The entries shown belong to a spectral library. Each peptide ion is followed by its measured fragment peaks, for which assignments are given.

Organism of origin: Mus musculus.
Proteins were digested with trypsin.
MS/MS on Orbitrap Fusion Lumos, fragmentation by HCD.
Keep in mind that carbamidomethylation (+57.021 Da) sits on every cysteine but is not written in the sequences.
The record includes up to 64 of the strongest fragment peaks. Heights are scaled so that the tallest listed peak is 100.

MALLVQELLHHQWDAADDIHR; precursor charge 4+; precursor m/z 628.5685
120.080   15.1,
130.067   6.2,
143.117   21.8,
147.112   7.3,
159.091   11.5 <W immonium>,
175.089   17.0 <a2>,
175.120   6.0 <y1>,
185.165   9.4,
187.144   8.0,
191.118   11.4,
197.128   11.0,
199.181   8.0,
203.085   21.2 <b2>,
215.139   53.4,
225.123   21.8,
227.176   7.4,
243.134   14.1,
254.150   9.5,
300.157   27.9,
312.181   5.6 <y2>,
316.166   12.3 <b3>,
367.236   23.5,
385.245   8.3,
395.232   6.8,
422.746   5.7,
425.263   9.3 <y3>,
527.358   37.9,
528.360   40.5,
540.291   8.3 <y4>,
582.314   7.7,
590.800   9.7,
639.392   8.5,
655.320   10.2 <y5>,
656.367   18.5,
656.651   7.5,
657.403   23.2,
682.317   7.2 <y11(2+)>,
695.014   6.7 <y17(3+)>,
695.349   9.7 <y17(3+) 13C>,
697.376   8.5,
726.358   8.4 <y6>,
733.041   8.1,
750.845   9.8 <y12(2+)>,
770.736   6.9,
797.398   13.9 <y7>,
807.394   6.1 <y13(2+)>,
842.481   35.3,
843.485   100.0,
863.932   6.0 <y14(2+)>,
864.430   7.2 <y14(2+) 13C>,
912.421   10.2 <y8>,
928.454   10.6 <y15(2+)>,
928.952   15.2 <y15(2+) 13C>,
956.560   7.1,
957.563   8.8,
983.969   14.9 <y16-17(2+)>,
992.481   10.7 <y16(2+)>,
1012.583   8.2,
1013.590   39.2,
1014.594   64.0,
1042.011   9.9 <y17(2+)>,
1042.516   13.8 <y17(2+) 13C>,
1098.514   12.3 <y9>,
1180.589   20.6
Est. probability: 99%